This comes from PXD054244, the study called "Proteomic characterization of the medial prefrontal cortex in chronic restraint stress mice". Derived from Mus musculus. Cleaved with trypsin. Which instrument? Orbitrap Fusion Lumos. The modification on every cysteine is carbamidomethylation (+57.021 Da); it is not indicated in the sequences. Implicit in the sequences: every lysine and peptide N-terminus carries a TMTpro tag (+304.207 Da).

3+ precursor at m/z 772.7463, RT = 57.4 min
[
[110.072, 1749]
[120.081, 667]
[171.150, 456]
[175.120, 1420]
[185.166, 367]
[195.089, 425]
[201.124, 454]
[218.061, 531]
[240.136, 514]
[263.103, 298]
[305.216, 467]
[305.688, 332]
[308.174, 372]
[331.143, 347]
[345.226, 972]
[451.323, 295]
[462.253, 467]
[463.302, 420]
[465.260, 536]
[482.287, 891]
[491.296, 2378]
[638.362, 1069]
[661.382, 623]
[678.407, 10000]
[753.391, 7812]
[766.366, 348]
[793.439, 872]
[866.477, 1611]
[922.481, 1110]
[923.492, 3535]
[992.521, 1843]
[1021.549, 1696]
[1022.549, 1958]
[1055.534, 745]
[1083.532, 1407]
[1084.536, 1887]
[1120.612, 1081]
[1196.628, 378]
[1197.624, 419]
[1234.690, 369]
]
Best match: WFDIGCLVVEDPVHGIR (high)
Mass error: +4.9 ppm; Intensity explained: 90%; Bond coverage: 14 of 16; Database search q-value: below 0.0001; From protein: Protein PRRC1 (Prrc1, Q3UPH1); Position in protein: 341-357; Species: Mus musculus
Matched peaks:
175.120  y1
345.226  y3
482.287  y4
678.407  y6
793.439  y7
922.481  y8
1021.549  y9
1120.612  y10
491.296  b1
638.362  b2
753.391  b3
866.477  b4
923.492  b5
1083.532  b6
1196.628  b7
465.260  y4-17
661.382  y6-17
463.302  a1
1055.534  a6
195.089  HG internal
218.061  GC internal
263.103  FD internal
308.174  HGI internal
331.143  IGC internal
110.072  imm(H)
120.081  imm(F)
305.216  intact tag
1022.549  y9 iso1
1084.536  b6 iso1
1197.624  b7 iso1